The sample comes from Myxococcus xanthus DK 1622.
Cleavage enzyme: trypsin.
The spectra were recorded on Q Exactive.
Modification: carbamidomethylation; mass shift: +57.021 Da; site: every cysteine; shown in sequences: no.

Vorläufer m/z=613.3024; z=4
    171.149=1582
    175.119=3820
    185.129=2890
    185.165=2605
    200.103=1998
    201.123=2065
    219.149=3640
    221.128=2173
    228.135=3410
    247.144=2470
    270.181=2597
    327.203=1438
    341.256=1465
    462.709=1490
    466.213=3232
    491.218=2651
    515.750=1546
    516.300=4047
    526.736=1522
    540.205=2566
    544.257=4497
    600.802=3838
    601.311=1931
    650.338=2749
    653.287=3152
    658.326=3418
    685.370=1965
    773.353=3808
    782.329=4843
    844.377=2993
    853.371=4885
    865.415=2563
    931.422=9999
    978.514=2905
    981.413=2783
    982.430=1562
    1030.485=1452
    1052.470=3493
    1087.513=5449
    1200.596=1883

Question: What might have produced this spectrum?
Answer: DEHSALEAAGAVVLGVSADSTASHR, 99%

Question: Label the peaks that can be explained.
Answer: 175.12: y1 | 658.33: y6 | 773.35: y7 | 931.42: y9 | 466.21: y9++ | 1030.49: y10 | 515.75: y10++ | 1087.51: y11 | 544.26: y11++ | 1200.60: y12 | 600.80: y12++ | 650.34: y13++ | 540.21: b5 | 653.29: b6 | 782.33: b7 | 853.37: b8 | 462.71: b9++ | 491.22: b10++ | 1052.47: b11 | 526.74: b11++ | 185.13: AL internal | 200.10: AAG internal | 228.14: GAV internal | 270.18: AVV internal | 327.20: GAVV internal

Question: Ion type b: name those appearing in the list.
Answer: b5, b6, b7, b8, b9, b10 and b11.